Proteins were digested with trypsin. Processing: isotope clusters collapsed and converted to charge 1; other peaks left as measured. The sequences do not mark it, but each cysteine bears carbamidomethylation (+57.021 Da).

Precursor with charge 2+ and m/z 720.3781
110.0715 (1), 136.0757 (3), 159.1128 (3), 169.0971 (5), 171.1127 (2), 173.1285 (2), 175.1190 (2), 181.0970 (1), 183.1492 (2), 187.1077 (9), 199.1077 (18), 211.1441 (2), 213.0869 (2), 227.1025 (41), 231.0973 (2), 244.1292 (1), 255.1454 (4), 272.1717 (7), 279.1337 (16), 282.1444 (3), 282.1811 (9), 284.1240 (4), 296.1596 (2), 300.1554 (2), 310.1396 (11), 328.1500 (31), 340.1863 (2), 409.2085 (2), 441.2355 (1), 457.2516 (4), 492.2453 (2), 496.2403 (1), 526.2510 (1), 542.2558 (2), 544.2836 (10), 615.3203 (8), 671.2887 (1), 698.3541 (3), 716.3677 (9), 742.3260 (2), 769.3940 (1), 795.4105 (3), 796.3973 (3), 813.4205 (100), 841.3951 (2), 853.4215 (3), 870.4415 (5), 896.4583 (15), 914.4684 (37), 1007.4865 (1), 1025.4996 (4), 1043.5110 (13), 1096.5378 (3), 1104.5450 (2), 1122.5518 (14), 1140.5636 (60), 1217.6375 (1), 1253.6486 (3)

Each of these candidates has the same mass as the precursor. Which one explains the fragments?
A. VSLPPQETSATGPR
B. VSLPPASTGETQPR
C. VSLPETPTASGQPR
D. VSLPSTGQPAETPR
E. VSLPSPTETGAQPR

C fits best. Looking at matched b and y ions, we get 6 for A, 6 for B, 12 for C, 6 for D and 6 for E.

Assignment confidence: 99%
Explained peaks: 813.4205 y8, 1140.5636 y11, 227.1025 internal PE, 914.4684 y9, 328.1500 internal PET, 199.1077 internal TP, 1122.5518 y11-H2O, 1043.5110 y10, 310.1396 internal PET-H2O, 544.2836 y5, 716.3677 y7, 282.1811 b3-H2O, 187.1077 b2, 615.3203 y6, 272.1717 y2, 169.0971 b2-H2O, 457.2516 y4, 1025.4996 y10-H2O, 255.1454 y2-NH3, 159.1128 a2, 1253.6486 y12, 796.3973 y8-NH3, 795.4105 y8-H2O, 282.1444 internal TPT-H2O, 698.3541 y7-H2O, 542.2558 internal PTASGQ, 231.0973 internal ET, 300.1554 internal TPT, 171.1127 internal TP-CO, 211.1441 internal LP, 340.1863 internal LPE, 175.1190 y1, 183.1492 internal LP-CO, 213.0869 internal ET-H2O, 441.2355 internal LPET, 526.2510 internal PETPT, 181.0970 internal TP-H2O